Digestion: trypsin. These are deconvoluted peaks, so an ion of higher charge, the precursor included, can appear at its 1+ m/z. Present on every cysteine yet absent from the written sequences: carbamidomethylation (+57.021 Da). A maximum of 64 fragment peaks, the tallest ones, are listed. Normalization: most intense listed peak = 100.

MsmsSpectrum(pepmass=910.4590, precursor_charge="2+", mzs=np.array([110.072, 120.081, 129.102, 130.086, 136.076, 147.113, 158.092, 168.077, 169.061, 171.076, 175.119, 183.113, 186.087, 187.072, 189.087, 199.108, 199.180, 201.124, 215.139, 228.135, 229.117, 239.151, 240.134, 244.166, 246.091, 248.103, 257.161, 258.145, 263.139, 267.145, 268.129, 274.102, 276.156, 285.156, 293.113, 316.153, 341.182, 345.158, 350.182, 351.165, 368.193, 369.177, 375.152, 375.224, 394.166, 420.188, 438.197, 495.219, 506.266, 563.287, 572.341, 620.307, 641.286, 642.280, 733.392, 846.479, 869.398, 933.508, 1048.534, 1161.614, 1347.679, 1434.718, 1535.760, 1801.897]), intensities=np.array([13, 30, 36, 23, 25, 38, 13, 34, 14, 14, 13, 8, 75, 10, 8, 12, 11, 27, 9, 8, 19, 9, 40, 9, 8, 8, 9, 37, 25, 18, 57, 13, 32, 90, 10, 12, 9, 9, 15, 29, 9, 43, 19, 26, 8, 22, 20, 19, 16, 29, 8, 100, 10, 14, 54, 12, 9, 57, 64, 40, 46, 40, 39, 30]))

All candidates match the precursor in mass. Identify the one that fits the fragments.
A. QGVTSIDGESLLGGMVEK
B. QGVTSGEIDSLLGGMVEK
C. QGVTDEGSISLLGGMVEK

Option: B; peptide: QGVTSGEIDSLLGGMVEK. Compare the matched b and y ions: 14 for A, 16 for B and 13 for C.

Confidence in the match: firm
Fragment assignments: 129.102 -> y1-H2O | 130.086 -> y1-NH3 | 147.113 -> y1 | 158.092 -> a2 | 168.077 -> b2-H2O | 169.061 -> b2-NH3 | 171.076 -> int. TS-H2O | 183.113 -> int. VT-H2O | 186.087 -> b2 | 187.072 -> int. GE | 189.087 -> int. TS | 201.124 -> int. VT | 228.135 -> int. LGG | 229.117 -> int. ID | 246.091 -> int. GGM | 257.161 -> a3 | 258.145 -> y2-H2O | 267.145 -> b3-H2O | 268.129 -> b3-NH3 | 274.102 -> int. SGE | 276.156 -> y2 | 285.156 -> b3 | 316.153 -> int. IDS | 345.158 -> int. GGMV | 368.193 -> b4-H2O | 369.177 -> b4-NH3 | 375.152 -> int. TSGE | 375.224 -> y3 | 506.266 -> y4 | 563.287 -> y5 | 620.307 -> y6 | 641.286 -> b7-H2O | 733.392 -> y7 | 846.479 -> y8 | 869.398 -> b9-H2O | 933.508 -> y9 | 1048.534 -> y10 | 1161.614 -> y11 | 1347.679 -> y13 | 1434.718 -> y14 | 1535.760 -> y15